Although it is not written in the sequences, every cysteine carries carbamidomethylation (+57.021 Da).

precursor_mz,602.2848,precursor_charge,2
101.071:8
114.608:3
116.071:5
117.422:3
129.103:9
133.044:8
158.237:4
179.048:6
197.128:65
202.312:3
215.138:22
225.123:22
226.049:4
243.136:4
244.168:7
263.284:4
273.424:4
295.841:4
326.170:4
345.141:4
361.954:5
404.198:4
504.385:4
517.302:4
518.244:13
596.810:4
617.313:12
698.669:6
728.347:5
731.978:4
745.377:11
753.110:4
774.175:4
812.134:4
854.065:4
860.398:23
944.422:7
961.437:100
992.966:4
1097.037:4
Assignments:
101.071: imm(Q)
116.071: a1
129.103: y1-H2O
133.044: imm(C(cam))
215.138: a2
225.123: b2-H2O
243.136: b2
244.168: y2
326.170: b3-H2O
345.141: int(TDQ)
404.198: y3
518.244: y4
617.313: y5
728.347: y6-NH3
745.377: y6
860.398: y7
944.422: y8-NH3
961.437: y8
Call: (ac)-TVTDQVNCPK
Match confidence: confident
Modified residues: acetylation on the N-terminus | Formula: C49H82N14O19S | Calculated mass: 1202.5601 Da | Error: -4.2 ppm | Cleavages seen: 7 of 9 | From protein: Apolipoprotein D (APOD, P05090) | Location: 178-187 | Protein's organism: Homo sapiens | Observed mass: 1202.555 Da | Order not shown by the fragments: T1-V2, P9-K10

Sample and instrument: The sample was taken from Homo sapiens. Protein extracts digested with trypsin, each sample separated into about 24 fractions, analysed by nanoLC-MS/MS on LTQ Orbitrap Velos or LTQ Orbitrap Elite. The fragmentation method was HCD.